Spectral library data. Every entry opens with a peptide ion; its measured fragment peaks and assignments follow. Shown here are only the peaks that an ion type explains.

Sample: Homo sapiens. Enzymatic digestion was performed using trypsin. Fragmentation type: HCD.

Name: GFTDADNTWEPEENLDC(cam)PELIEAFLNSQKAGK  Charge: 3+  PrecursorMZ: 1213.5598
120.080 → 40.5 [imm. F]
129.102 → 31.4 [y1-H2O]
159.091 → 25.6 [imm. W]
177.102 → 93.9 [a2]
204.134 → 30.3 [y2]
205.097 → 54.0 [b2]
275.171 → 56.5 [y3]
288.119 → 25.1 [int(TDA)]
288.134 → 26.5 [b3-H2O]
306.144 → 27.8 [b3]
340.186 → 80.9 [int(PEL)]
356.144 → 67.7 [int(EPE)]
387.132 → 47.7 [int(C(cam)PE)]
403.265 → 68.0 [y4]
421.170 → 22.8 [b4]
470.187 → 67.9 [int(PEEN)]
474.196 → 23.6 [b5-H2O]
492.207 → 28.6 [b5]
500.216 → 27.7 [int(C(cam)PEL)]
531.322 → 23.5 [y5]
583.271 → 51.4 [int(PEENL)]
589.223 → 22.8 [b6-H2O]
607.235 → 23.4 [b6]
618.355 → 72.2 [y6]
698.297 → 100.0 [int(PEENLD)]
732.397 → 78.9 [y7]
804.313 → 27.9 [b8-H2O]
805.296 → 38.6 [b8-NH3]
822.324 → 29.4 [b8]
822.950 → 23.1 [y15²⁺]
845.481 → 79.9 [y8]
991.368 → 25.7 [b9-NH3]
992.549 → 88.8 [y9]
1063.587 → 92.9 [y10]
P(correct): 0.99

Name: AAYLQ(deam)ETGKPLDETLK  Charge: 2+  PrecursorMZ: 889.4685
115.087 → 9.1 [a2]
129.103 → 17.3 [y1-H2O]
130.087 → 13.8 [y1-NH3]
136.076 → 89.6 [imm. Y]
143.082 → 6.5 [b2]
147.113 → 23.0 [y1]
243.135 → 10.8 [int(LQ(deam))]
249.160 → 12.0 [int(YL-CO)]
260.197 → 11.8 [y2]
277.155 → 12.3 [int(YL)]
306.145 → 73.9 [b3]
361.244 → 15.3 [y3]
391.234 → 11.7 [a4]
406.197 → 7.4 [int(YLQ(deam))]
419.229 → 19.8 [b4]
490.287 → 21.2 [y4]
548.273 → 10.9 [b5]
605.313 → 9.0 [y5]
671.350 → 6.8 [y12-H2O²⁺]
677.314 → 7.2 [b6]
680.353 → 11.9 [y12²⁺]
736.896 → 31.8 [y13²⁺]
778.360 → 7.4 [b7]
797.437 → 8.3 [y7-H2O]
815.451 → 100.0 [y7]
818.429 → 23.8 [y14²⁺]
880.460 → 11.2 [parent-H2O²⁺]
943.542 → 11.7 [y8]
1000.565 → 42.3 [y9]
1101.615 → 43.0 [y10]
1212.640 → 11.7 [y11-H2O]
1230.664 → 40.3 [y11]
1288.640 → 9.1 [b12]
1341.686 → 12.2 [y12-H2O]
1359.703 → 44.0 [y12]
1472.788 → 18.0 [y13]
P(correct): 0.99